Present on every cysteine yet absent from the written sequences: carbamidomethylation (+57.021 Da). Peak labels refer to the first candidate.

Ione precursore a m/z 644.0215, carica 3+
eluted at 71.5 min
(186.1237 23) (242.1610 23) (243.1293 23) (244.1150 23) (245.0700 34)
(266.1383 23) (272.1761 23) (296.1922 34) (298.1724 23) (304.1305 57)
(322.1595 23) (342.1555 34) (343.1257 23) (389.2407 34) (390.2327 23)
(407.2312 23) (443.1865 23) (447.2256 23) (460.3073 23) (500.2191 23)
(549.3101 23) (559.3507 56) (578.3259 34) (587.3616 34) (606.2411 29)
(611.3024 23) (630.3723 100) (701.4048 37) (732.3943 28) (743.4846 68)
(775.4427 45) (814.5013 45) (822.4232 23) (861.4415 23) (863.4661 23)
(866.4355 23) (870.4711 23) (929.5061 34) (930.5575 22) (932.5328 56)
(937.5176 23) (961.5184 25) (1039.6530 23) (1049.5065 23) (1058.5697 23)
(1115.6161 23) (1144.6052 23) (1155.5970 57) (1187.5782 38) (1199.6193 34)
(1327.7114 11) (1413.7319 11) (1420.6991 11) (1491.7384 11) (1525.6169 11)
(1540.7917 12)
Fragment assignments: b3-H2O = 304.1305; y3 = 389.2407; y5 = 559.3507; y11 2+ = 578.3259; y6 = 630.3723; b7 = 775.4427; y8 = 814.5013; y10 = 1058.5697; b11 = 1187.5782
Putative peptide: SSFLLNLPEDAIAVAIEK
Conf.: probable
PTMs: none | Theoretical neutral mass: 1929.0459 Da | Error: -1.7 ppm | Explained intensity: 26% | Bond coverage: 7 of 17 | Order not fixed by the main ion series: S1-L7, E9-D10, V14-A15, I16-K18

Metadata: Proteolysis was carried out with trypsin.